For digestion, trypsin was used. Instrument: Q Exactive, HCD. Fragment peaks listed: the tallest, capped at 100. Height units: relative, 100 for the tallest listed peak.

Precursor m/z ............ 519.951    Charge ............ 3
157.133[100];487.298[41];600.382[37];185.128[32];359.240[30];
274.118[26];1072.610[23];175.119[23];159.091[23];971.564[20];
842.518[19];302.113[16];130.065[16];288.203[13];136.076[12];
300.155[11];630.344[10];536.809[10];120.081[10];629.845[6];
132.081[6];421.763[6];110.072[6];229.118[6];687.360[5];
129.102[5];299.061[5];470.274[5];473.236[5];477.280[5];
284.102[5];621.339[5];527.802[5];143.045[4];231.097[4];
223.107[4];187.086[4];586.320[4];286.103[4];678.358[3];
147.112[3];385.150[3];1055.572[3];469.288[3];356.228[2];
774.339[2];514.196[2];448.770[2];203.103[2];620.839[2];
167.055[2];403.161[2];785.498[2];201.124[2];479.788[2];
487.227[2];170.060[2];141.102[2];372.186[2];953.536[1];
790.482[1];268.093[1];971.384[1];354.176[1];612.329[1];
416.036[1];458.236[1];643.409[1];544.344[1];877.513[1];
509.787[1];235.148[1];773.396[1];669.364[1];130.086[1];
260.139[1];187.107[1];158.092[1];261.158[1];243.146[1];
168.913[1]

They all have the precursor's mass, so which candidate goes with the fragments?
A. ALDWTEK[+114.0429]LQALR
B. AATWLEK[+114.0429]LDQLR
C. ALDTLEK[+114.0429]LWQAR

A - ALDWTEK[+114.0429]LQALR. Count the b and y ions that match: 14 for A, 2 for B and 5 for C.

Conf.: 99%
Assigned peaks: a2 (157.133), y4 (487.298), y5 (600.382), b2 (185.128), y3 (359.240), internal-DW-CO (274.118), y8 (1072.610), y1 (175.119), imm W (159.091), y7 (971.564), y6 (842.518), internal-DW (302.113), y2 (288.203), b3 (300.155), y8^2 (536.809), y9^2 (629.845), y6^2 (421.763), internal-LD (229.118), y10^2 (687.360), y4-NH3 (470.274), internal-TEK[+114.0429] (473.236), y7-H2O^2 (477.280), y9-NH3^2 (621.339), y8-H2O^2 (527.802), internal-TE (231.097), internal-TEK[+114.0429]L (586.320), y10-H2O^2 (678.358), internal-DWT-H2O (385.150), y4-H2O (469.288), internal-K[+114.0429]L (356.228), internal-TE-CO (203.103), y9-H2O^2 (620.839), internal-DWT (403.161), internal-LD-CO (201.124), internal-EK[+114.0429] (372.186), internal-EK[+114.0429]-H2O (354.176), y1-NH3 (158.092)